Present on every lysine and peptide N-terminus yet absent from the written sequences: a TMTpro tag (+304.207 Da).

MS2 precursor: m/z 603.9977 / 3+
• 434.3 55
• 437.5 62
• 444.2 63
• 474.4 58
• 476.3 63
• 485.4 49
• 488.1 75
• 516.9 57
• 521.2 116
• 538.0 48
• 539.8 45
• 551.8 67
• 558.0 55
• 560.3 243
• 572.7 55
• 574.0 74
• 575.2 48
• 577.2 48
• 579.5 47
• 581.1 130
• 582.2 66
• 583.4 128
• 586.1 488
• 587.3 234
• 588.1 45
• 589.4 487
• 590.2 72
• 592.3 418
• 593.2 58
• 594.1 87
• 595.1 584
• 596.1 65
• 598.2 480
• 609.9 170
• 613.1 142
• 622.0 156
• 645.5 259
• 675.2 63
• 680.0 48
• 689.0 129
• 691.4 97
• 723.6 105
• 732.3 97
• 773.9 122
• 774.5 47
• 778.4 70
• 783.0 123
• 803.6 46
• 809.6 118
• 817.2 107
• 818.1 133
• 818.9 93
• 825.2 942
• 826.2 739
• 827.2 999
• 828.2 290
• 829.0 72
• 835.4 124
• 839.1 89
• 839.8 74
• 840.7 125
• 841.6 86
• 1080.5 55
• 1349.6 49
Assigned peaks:
y4+: 434.3
y5+ +S: 521.2
y6+ +A: 592.3
y7+ +V: 691.4
y8+ +S: 778.4
y9+ +G: 835.4
y12+ +SGT: 1080.5
y15+ +PAT: 1349.6
b8++: 516.9
b9++ +S: 560.3
b10++ +V: 609.9
b11++ +A: 645.5
b12++ +S: 689.0
b13++ +S: 732.3
b14++ +T: 783.0
b13-H2O++: 723.6
b14-H2O++: 773.9
b15-H2O++: 809.6
precursor-H2O+++: 598.2
y6+ iso1: 593.2
Best match: RPATSGTGSVASSTAR (high)
Mods: only the fixed ones | Precursor mass error: +2.6 ppm | Share of listed intensity explained: 28% | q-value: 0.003 | Protein: 205 kDa microtubule-associated protein (Map205, P23226) | Residues: 938-953 | Measured neutral mass: 1808.971 Da

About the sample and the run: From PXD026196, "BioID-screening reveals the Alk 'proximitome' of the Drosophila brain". The sample is from Drosophila melanogaster. Cleavage enzyme: trypsin. Peptides were fragmented with CID and the spectra were recorded on Orbitrap Fusion Lumos. MS2 resolution: low (0.5 m/z tolerance).